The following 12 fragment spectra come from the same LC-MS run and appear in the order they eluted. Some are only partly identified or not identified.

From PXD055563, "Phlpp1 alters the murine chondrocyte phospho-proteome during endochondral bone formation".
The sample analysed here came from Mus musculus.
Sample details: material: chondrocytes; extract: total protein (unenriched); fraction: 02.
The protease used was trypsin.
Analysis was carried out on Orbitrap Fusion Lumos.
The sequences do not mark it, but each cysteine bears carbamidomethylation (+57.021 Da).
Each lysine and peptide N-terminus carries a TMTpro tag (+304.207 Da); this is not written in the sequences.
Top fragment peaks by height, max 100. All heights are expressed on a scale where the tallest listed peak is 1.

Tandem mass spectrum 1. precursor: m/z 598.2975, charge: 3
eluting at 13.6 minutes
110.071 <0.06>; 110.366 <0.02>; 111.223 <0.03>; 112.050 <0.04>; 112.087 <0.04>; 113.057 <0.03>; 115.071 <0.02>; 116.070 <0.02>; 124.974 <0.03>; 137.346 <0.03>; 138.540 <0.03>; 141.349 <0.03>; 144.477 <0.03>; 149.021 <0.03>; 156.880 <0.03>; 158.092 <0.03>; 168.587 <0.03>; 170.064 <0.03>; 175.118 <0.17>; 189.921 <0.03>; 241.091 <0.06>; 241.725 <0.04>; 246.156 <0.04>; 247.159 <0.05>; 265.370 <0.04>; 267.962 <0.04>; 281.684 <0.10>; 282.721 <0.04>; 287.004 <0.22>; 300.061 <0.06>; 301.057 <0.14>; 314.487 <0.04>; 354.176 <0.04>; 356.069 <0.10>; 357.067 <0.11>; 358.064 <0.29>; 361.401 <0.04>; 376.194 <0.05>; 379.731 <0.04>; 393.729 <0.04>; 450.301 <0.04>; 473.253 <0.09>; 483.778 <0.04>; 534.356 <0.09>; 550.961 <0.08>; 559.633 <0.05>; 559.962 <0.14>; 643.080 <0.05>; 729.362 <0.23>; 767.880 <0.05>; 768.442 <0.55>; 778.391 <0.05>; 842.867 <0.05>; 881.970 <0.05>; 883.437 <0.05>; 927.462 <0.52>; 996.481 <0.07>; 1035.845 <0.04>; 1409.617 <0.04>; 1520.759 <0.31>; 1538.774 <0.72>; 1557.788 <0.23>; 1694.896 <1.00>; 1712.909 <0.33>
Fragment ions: nothing assigned
Top candidate: no peptide assigned

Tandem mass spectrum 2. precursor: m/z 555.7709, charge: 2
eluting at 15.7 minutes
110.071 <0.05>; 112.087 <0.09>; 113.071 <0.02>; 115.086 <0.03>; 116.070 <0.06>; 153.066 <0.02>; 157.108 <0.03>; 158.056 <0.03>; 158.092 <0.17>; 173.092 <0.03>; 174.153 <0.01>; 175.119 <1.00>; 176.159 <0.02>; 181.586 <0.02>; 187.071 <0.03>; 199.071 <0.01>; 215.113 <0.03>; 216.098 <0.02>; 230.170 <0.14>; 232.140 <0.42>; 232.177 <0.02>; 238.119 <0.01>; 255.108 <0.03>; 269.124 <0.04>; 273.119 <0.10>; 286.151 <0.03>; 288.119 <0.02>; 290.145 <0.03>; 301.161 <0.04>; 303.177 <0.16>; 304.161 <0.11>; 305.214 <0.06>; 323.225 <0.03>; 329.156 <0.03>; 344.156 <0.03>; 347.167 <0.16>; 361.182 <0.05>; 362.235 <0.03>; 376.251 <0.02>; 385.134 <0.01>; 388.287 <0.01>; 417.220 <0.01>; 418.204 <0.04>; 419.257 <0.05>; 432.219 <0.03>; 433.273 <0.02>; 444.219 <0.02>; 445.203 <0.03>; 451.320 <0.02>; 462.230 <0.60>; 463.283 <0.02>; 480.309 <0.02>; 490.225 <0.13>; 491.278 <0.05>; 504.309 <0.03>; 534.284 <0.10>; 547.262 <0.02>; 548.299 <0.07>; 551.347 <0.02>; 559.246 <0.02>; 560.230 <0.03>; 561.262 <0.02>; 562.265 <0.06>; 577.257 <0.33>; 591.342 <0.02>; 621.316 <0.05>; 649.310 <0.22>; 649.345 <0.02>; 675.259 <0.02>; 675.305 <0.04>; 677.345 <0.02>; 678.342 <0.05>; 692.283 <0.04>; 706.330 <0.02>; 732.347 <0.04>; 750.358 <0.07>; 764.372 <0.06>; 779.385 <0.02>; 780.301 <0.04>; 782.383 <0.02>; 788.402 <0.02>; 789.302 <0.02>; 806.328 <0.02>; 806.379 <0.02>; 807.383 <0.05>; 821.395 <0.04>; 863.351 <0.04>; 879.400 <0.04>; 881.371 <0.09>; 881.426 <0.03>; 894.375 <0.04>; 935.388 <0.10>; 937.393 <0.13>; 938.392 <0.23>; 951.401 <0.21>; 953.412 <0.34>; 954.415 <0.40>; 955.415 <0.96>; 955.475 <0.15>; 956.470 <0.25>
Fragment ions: 175.119 y1 | 290.145 y2 | 361.182 y3 | 462.230 y4 | 577.257 y5 | 692.283 y6 | 419.257 b1 | 534.284 b2 | 649.310 b3 | 750.358 b4 | 821.395 b5 | 157.108 y1-18 | 158.092 y1-17 | 273.119 y2-17 | 344.156 y3-17 | 444.219 y4-18 | 445.203 y4-17 | 559.246 y5-18 | 560.230 y5-17 | 675.259 y6-17 | 732.347 b4-18 | 621.316 a3 | 547.262 precursor-17^2 | 288.119 int DTA | 112.087 imm(R-17) | 305.214 whole tag
Top candidate: NDDTADR
Probability correct: 95%
PTMs: only the fixed ones
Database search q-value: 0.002
Probable second peptide in the scan: GETGDDGR [z=2] - 232.140 y2 | 347.167 y3 | 491.278 b2 | 649.345 b4 | 764.372 b5 | 879.400 b6

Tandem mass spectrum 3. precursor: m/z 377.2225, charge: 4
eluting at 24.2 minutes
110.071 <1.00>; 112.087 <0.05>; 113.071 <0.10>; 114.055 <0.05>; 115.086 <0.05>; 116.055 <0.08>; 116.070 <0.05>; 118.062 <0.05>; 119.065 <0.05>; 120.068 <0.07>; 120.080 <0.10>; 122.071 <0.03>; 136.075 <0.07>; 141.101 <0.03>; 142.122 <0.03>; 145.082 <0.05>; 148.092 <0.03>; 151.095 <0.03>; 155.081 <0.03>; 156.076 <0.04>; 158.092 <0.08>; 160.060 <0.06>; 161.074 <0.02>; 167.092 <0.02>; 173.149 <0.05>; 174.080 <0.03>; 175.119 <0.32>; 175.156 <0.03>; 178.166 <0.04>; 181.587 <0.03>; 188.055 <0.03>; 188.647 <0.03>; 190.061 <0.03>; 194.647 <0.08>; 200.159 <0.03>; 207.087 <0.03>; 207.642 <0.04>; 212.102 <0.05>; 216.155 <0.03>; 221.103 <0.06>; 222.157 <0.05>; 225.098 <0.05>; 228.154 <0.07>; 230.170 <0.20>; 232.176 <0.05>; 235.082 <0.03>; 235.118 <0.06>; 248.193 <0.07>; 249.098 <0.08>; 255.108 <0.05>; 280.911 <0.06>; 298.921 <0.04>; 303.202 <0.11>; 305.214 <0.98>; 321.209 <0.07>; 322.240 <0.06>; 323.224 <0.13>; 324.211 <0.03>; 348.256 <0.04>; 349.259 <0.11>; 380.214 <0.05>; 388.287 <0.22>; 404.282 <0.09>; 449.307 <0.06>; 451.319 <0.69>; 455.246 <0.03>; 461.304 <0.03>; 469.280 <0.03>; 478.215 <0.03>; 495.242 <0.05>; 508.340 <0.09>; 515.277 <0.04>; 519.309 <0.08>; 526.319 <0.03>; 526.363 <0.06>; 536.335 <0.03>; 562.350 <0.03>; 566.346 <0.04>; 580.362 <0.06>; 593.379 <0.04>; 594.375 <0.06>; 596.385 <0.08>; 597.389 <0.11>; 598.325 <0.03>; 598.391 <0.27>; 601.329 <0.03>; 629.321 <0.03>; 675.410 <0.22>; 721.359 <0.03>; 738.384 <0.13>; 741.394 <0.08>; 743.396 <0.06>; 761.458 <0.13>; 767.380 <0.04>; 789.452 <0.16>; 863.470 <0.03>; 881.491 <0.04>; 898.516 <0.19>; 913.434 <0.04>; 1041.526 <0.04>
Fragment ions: 451.319 y1 | 580.362 y2 | 404.282 b1 | 519.309 b2 | 675.410 b3 | 789.452 b4 | 562.350 y2-18 | 455.246 b5-17^2 | 761.458 a4 | 110.071 imm(H) | 112.087 imm(R-17) | 305.214 whole tag
Top candidate: VDRNHEK
Probability correct: 95%
PTMs: only the fixed ones
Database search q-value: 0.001

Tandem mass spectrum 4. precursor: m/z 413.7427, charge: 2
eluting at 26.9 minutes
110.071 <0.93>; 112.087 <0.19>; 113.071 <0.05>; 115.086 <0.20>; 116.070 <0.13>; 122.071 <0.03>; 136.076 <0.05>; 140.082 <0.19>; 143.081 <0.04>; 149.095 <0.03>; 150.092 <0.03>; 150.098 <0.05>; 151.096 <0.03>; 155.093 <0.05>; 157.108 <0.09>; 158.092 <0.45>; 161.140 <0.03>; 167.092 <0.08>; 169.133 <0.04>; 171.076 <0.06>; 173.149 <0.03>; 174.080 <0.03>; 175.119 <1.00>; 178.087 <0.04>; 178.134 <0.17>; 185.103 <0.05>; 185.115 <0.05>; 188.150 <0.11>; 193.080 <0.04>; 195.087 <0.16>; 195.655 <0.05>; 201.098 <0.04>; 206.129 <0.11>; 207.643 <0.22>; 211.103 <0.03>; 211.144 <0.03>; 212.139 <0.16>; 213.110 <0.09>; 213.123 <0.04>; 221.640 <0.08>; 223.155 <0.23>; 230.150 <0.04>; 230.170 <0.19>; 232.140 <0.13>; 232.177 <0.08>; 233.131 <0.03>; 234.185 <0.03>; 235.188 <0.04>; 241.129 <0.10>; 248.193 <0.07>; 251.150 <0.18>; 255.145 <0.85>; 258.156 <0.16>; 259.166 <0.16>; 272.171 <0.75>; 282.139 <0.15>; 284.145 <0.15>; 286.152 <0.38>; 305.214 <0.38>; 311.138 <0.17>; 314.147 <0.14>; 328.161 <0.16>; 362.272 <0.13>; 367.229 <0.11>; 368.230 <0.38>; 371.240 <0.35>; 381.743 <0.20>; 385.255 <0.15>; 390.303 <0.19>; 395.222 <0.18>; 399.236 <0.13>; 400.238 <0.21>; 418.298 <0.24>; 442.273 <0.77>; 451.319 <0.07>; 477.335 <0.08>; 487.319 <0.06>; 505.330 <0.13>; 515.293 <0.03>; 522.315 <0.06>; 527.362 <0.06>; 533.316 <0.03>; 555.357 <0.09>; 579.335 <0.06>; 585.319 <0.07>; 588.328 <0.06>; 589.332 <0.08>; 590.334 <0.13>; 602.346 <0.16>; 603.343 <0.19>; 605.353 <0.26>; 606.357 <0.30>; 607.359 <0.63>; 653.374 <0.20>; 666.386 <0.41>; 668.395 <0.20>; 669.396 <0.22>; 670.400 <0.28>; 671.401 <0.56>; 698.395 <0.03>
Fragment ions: nothing assigned
Top candidate: none found

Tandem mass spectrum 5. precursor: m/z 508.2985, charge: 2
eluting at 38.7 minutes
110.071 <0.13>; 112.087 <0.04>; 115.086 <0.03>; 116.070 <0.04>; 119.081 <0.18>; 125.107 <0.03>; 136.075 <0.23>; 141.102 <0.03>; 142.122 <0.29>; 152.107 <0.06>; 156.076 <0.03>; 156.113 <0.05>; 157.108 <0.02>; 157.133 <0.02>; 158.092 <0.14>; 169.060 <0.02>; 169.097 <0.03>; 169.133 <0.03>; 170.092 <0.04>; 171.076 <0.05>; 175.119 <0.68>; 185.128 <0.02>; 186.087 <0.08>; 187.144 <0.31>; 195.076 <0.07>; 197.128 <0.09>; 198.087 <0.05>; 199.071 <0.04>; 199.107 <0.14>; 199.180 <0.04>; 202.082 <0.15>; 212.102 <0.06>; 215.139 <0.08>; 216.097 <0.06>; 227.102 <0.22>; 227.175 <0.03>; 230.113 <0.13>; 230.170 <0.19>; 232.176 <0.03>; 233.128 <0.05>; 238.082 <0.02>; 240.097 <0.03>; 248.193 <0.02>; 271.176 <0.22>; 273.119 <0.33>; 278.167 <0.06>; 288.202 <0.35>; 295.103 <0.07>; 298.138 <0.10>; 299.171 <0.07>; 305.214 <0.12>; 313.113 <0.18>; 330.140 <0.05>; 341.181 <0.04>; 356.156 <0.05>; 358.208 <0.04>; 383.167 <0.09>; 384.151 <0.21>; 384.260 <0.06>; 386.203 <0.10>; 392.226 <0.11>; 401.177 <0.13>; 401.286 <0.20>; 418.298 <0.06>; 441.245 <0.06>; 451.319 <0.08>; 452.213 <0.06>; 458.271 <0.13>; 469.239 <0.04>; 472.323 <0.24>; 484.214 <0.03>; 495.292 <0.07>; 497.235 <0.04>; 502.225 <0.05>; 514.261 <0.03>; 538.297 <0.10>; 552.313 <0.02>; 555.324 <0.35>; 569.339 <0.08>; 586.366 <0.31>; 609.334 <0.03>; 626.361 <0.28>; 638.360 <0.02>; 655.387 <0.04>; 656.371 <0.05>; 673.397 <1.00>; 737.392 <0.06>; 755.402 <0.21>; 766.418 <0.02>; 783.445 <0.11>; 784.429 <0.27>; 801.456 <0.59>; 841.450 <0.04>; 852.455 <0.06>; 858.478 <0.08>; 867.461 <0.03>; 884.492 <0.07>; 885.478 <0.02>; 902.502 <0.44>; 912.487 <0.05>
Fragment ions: nothing assigned
Top candidate: unassigned

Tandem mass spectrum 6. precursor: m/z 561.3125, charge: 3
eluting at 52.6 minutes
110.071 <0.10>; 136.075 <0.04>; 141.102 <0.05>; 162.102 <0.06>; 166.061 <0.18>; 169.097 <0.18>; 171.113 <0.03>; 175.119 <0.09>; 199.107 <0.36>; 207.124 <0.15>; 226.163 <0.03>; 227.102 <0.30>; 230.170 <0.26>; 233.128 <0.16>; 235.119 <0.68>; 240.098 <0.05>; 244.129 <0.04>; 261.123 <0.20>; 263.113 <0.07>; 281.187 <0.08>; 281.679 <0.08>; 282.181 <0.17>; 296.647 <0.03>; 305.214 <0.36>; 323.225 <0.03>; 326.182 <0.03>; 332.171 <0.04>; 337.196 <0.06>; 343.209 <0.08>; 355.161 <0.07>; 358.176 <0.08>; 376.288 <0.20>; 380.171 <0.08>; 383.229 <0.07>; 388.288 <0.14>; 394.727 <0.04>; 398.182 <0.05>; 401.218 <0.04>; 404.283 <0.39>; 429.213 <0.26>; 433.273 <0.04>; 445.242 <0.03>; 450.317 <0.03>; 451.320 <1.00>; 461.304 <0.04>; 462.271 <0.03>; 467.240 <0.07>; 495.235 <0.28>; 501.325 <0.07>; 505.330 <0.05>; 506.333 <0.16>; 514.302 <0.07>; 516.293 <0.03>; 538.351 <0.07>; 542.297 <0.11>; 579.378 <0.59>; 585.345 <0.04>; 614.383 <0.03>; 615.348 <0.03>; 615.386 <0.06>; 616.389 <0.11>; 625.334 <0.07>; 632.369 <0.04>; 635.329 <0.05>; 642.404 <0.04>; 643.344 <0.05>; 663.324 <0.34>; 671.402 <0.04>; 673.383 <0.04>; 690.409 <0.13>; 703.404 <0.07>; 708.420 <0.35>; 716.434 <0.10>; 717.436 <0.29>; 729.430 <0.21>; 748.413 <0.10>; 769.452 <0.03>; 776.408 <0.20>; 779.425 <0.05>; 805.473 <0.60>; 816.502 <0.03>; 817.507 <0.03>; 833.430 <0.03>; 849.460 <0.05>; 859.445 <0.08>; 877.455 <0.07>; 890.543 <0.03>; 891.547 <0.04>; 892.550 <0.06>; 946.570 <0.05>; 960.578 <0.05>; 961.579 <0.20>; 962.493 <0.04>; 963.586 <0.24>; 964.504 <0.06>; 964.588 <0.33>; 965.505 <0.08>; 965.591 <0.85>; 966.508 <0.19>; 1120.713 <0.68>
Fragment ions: nothing assigned
Top candidate: none found

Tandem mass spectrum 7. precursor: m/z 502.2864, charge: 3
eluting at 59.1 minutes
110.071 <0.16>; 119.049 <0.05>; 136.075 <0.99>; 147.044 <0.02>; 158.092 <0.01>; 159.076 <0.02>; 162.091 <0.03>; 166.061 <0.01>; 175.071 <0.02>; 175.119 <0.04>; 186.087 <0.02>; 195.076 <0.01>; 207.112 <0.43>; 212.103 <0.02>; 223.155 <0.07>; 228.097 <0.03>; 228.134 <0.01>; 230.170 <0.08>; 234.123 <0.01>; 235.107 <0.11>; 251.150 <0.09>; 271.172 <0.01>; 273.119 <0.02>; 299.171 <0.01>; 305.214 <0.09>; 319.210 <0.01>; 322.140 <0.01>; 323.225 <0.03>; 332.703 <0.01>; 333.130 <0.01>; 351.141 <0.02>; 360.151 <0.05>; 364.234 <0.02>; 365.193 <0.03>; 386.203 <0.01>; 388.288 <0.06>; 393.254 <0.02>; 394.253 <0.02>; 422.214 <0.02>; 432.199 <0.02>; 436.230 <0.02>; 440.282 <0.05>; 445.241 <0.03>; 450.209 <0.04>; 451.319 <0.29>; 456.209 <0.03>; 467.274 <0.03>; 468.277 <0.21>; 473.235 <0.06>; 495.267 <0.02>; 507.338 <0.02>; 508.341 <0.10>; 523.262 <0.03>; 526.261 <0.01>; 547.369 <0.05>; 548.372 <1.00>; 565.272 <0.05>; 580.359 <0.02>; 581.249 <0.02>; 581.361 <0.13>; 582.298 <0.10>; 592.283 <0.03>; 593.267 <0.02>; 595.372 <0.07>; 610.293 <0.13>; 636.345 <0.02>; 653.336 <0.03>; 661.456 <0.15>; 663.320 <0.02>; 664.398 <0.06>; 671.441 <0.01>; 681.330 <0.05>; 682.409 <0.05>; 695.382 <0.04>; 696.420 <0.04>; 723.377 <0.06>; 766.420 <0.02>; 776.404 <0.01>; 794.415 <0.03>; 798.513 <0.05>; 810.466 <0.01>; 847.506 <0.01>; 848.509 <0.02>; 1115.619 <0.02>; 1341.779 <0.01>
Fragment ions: nothing assigned
Top candidate: not identified

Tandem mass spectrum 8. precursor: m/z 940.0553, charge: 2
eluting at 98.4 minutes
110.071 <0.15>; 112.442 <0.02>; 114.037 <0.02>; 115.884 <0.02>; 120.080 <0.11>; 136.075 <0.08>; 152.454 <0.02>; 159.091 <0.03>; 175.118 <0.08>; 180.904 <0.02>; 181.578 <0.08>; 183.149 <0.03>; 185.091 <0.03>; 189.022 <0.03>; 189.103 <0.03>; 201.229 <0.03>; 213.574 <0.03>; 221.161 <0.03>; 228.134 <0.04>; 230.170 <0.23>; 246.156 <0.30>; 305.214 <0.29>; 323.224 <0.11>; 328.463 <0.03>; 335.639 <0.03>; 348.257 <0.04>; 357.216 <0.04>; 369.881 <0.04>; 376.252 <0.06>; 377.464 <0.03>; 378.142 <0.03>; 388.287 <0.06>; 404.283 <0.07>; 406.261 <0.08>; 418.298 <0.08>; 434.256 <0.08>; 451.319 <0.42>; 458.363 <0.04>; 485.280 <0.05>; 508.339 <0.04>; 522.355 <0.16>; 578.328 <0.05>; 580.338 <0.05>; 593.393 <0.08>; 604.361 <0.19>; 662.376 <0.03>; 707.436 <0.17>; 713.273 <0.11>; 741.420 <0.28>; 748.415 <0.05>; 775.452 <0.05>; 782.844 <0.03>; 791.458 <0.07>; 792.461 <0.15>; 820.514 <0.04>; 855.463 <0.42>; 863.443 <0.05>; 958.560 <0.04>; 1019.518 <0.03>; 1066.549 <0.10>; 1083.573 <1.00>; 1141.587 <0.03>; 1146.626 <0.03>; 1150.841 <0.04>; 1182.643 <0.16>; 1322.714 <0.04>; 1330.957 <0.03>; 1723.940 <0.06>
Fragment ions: nothing assigned
Top candidate: no reliable match
Some peaks fit a peptide that may have been co-isolated: LGEHNIDVLEGNEQFINAAK [z=3] - 451.319 y1 | 522.355 y2 | 593.393 y3 | 604.361 b3 | 707.436 y4 | 741.420 b4 | 855.463 b5 | 1083.573 b7 | 1182.643 b8

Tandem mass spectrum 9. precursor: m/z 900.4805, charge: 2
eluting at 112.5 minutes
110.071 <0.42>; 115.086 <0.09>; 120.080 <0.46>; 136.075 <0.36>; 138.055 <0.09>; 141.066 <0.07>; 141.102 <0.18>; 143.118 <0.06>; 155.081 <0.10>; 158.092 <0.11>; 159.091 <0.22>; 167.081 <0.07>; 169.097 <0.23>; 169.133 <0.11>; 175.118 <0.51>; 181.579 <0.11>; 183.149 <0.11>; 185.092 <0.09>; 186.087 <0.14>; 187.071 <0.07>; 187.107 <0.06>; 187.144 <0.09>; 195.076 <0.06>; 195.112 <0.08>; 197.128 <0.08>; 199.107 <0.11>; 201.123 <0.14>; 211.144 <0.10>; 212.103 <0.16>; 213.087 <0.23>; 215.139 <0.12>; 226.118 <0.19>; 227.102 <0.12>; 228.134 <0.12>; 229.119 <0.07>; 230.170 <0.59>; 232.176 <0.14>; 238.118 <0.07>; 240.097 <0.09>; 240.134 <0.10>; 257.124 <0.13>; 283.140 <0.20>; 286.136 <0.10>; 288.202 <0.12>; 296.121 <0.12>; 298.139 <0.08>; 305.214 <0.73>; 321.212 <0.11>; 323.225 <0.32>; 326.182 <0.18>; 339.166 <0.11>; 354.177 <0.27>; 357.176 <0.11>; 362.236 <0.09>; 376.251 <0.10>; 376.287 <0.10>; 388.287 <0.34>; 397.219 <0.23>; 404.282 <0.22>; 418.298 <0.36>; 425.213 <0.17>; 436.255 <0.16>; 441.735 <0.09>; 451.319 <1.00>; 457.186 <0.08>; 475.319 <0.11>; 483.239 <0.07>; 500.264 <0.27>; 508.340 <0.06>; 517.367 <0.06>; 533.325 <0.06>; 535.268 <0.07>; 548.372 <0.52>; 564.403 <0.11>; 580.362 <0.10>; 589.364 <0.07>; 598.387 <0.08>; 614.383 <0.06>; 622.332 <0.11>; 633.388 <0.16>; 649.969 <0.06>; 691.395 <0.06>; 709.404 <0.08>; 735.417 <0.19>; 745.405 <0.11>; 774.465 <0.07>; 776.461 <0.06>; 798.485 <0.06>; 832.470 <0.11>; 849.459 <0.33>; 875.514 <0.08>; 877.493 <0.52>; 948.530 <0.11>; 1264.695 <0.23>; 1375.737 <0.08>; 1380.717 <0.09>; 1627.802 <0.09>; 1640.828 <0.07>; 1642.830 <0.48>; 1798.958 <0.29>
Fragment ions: nothing assigned
Top candidate: none found

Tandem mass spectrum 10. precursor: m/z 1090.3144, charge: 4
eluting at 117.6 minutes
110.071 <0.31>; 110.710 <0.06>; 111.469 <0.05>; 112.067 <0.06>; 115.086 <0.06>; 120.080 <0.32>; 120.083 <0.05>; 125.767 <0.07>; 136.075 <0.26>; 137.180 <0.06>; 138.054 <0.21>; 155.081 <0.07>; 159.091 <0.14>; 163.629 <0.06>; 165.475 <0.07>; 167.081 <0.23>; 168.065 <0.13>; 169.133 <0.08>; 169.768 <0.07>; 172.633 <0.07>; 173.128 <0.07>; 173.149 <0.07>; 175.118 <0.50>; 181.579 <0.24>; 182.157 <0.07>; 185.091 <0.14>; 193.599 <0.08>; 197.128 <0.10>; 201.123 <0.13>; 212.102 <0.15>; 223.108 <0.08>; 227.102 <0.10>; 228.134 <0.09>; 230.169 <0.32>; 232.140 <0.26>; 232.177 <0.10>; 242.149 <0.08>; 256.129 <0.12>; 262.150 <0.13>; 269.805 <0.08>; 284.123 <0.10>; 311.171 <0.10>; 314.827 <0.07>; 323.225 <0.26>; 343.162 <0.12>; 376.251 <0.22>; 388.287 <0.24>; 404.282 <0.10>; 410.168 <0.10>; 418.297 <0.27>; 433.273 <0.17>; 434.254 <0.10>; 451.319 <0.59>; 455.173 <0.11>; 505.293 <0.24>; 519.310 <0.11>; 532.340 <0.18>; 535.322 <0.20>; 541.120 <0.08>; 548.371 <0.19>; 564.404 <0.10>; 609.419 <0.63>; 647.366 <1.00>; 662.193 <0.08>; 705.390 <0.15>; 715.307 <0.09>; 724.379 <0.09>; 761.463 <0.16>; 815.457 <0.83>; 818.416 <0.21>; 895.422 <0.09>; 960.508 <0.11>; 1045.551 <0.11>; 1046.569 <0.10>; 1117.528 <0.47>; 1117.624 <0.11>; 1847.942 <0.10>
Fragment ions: 175.118 y1 | 232.140 y2 | 818.416 y7 | 1117.528 y10 | 376.251 b1 | 433.273 b2 | 532.340 b3 | 647.366 b4 | 815.457 b6 | 256.129 int APS | 284.123 int DPA | 343.162 int DLN | 120.080 imm(F) | 136.075 imm(Y)
Top candidate: AGVDPAPSLGSFSSPEDIKETVITAYPSDLNMIDGR
Probability correct: 90%
PTMs: only the fixed ones
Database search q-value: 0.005

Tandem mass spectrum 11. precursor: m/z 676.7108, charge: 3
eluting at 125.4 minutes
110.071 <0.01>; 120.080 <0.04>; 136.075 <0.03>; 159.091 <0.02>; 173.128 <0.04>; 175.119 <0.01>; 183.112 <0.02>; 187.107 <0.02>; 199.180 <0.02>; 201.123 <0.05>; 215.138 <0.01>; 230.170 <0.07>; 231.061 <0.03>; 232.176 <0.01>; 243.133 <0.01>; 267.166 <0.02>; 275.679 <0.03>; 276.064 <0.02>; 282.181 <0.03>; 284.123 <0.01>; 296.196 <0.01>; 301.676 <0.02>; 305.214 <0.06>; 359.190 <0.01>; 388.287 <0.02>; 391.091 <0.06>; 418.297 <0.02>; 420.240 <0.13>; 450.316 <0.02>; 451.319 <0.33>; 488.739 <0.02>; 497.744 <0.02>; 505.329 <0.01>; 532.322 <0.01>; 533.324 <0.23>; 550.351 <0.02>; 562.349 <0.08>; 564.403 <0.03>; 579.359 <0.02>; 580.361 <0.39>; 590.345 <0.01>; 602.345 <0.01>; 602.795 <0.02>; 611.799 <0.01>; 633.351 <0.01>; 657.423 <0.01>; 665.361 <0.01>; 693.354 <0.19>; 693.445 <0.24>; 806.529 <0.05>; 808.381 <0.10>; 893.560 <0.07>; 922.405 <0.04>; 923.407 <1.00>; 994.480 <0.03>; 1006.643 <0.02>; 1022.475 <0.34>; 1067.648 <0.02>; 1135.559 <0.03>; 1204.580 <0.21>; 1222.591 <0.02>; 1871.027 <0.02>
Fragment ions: nothing assigned
Top candidate: unknown

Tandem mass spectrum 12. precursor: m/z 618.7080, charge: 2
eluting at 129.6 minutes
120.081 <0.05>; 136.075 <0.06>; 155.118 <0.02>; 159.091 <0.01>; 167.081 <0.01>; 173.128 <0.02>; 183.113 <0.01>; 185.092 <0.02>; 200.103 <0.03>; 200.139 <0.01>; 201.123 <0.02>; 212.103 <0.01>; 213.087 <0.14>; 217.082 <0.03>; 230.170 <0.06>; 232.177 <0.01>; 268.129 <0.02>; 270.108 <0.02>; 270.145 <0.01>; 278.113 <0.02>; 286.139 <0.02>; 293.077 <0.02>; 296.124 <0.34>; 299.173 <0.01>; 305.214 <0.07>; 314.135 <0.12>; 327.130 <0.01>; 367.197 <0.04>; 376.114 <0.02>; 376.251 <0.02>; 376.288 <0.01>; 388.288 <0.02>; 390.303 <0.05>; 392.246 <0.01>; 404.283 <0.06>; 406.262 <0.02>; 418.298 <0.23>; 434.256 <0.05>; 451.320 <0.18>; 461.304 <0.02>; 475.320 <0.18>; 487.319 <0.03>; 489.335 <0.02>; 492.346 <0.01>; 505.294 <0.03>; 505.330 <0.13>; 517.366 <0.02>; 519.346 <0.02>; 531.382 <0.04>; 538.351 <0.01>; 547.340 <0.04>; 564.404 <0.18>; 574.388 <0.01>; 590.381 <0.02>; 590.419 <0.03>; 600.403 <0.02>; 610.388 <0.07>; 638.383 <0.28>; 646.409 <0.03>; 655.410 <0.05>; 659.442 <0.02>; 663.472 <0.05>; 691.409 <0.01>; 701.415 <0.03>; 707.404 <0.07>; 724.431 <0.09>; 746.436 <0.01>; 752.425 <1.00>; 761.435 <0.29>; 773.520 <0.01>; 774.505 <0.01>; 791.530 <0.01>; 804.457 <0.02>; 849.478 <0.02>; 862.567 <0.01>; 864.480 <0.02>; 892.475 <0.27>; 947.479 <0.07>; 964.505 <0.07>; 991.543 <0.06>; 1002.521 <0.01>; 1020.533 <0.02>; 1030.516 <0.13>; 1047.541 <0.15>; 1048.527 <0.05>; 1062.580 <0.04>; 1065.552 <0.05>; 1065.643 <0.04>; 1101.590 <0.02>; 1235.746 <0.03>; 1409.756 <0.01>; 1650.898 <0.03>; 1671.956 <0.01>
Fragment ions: nothing assigned
Top candidate: unknown